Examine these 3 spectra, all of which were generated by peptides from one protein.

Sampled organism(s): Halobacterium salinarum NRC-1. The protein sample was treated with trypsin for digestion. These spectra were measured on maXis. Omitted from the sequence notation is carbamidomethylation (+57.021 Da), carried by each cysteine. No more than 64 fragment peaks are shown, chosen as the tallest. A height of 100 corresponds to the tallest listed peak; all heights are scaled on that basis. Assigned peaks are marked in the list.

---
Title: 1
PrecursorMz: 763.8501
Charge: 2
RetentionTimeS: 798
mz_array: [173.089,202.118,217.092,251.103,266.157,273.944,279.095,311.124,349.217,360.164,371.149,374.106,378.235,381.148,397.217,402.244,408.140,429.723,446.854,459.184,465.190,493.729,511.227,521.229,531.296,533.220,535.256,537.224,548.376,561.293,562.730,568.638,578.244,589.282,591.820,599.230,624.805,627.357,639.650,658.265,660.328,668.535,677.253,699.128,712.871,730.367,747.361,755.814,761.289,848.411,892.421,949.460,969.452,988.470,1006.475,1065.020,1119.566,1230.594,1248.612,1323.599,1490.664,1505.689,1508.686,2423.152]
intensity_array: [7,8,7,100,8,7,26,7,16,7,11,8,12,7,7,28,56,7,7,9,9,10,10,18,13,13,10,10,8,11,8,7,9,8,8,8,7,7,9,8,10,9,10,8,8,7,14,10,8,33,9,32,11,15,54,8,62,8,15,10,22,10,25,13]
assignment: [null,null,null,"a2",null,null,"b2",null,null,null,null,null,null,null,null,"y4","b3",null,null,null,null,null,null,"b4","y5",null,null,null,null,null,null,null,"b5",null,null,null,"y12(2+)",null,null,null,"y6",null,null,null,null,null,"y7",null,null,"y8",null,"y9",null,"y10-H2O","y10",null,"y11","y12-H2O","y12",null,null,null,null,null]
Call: DYELGTTSEEAVGR
Certainty: secure

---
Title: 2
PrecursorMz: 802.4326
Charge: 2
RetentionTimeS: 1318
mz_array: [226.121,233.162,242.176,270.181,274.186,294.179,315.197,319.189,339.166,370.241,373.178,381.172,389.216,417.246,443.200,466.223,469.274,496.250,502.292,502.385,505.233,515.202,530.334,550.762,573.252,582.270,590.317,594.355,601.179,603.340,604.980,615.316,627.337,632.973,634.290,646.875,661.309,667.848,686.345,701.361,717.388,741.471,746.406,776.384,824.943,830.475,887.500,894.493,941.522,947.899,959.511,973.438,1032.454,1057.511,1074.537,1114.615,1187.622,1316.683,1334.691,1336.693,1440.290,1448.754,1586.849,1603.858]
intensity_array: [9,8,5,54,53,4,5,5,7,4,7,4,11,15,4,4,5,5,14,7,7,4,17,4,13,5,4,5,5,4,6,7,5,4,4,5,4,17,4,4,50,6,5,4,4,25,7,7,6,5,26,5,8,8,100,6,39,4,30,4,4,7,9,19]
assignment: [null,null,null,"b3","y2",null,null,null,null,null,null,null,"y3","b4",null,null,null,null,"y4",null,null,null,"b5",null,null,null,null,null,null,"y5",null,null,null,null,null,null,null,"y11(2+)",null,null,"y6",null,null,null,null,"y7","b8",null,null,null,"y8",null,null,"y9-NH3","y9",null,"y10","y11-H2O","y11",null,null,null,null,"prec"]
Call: GVLFIDEINTLDVR
Certainty: secure

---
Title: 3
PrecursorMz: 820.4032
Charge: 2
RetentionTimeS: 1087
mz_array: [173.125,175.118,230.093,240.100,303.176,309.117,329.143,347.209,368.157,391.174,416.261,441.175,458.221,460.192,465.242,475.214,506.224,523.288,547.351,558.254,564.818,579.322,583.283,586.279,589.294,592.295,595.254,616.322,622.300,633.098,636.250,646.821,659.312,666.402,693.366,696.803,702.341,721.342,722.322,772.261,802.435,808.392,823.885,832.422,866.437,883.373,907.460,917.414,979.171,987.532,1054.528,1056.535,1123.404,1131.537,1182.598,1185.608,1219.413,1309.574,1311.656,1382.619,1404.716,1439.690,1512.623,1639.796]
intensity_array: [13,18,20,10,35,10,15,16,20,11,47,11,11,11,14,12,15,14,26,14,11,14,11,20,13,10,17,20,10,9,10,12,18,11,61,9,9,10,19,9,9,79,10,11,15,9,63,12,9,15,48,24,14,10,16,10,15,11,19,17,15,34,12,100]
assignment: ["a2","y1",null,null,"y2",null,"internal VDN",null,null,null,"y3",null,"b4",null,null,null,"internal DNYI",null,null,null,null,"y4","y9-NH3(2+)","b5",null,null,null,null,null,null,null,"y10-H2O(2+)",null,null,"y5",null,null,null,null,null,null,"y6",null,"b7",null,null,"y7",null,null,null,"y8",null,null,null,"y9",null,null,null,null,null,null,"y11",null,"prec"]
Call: SIEQQFVDNYIQR
Certainty: secure

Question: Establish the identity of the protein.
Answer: Archaeal Lon protease (VNG_0303G, Q9HSC3).

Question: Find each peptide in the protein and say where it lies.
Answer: GVLFIDEINTLDVR (290-303), SIEQQFVDNYIQR (464-476), DYELGTTSEEAVGR (479-492).

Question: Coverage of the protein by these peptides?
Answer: Together they cover 41 out of 702 residues (6%).